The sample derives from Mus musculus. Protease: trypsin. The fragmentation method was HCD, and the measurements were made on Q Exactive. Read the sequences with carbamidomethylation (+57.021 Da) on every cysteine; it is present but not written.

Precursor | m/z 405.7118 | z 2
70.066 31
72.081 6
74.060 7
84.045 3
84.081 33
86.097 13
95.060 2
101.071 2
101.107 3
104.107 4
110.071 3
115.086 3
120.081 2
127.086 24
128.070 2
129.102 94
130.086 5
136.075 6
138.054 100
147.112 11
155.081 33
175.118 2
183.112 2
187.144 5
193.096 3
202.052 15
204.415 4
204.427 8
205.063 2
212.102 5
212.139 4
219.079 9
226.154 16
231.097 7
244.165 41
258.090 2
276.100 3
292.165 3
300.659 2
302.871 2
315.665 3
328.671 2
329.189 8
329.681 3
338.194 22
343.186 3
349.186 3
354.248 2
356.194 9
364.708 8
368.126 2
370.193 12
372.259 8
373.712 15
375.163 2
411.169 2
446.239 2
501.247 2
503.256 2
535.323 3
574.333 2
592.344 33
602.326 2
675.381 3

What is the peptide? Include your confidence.
AM(ox)GYKPK (0.99)

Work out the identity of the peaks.
70.066 is Imm-P, 84.081 is Imm-K-17, 101.107 is Imm-K, 129.102 is y1-18, 130.086 is y1-17, 136.075 is Imm-Y, 147.112 is y1, 155.081 is b2-64, 212.102 is b3-64, 219.079 is b2, 226.154 is y2-18, 244.165 is y2, 258.090 is b3-18, 276.100 is b3, 338.194 is y6-64^2+, 349.186 is internal GYK, 354.248 is y3-18, 368.126 is internal M(ox)GY, 370.193 is y6^2+, 372.259 is y3, 373.712 is prec-64^2+, 375.163 is b4-64, 446.239 is internal GYKP, 503.256 is b5-64, 535.323 is y4, 592.344 is y5, 675.381 is y6-64